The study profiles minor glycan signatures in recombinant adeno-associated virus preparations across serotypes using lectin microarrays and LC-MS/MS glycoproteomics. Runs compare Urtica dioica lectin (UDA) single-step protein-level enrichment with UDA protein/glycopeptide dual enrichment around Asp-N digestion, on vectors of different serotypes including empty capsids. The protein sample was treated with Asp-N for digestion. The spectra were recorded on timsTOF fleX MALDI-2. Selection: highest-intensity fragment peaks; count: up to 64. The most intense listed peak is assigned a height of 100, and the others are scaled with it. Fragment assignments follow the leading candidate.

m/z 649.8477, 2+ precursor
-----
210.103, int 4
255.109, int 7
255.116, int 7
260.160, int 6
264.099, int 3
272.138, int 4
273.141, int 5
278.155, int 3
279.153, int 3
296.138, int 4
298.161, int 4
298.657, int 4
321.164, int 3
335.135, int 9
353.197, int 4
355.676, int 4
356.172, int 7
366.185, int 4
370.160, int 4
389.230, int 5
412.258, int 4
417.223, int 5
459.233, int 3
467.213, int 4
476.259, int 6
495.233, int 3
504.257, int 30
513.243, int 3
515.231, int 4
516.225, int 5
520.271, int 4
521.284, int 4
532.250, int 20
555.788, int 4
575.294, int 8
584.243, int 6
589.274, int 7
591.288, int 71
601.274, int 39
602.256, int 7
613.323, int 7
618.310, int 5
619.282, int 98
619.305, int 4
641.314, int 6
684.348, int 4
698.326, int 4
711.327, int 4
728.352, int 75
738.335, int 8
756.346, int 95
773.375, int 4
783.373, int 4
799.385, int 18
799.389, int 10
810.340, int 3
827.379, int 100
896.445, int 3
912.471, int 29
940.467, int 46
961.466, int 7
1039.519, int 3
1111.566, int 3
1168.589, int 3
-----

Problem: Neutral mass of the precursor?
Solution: The expression (m/z − 1.00728) × 2 evaluates to 1297.681 Da.

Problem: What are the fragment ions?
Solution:
y3+ 260.160
b2+ 272.138
b4+ 532.250
b5+ 619.282
b6+ 756.346
b7+ 827.379
b8+ 940.467
b9+ 1039.519
b9++ 520.271
b10++ 555.788
b2-NH3+ 255.109
b4-NH3+ 515.231
b5-H2O+ 601.274
b5-NH3+ 602.256
b6-H2O+ 738.335
b6-NH3++ 370.160
b11-H2O++ 575.294
a4+ 504.257
a5+ 591.288
a6+ 728.352
a7+ 799.385
a8+ 912.471
internal SHA 296.138
internal RPY 417.223

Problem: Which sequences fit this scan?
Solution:
* DRPYSHALVAGI (confidence 0.99)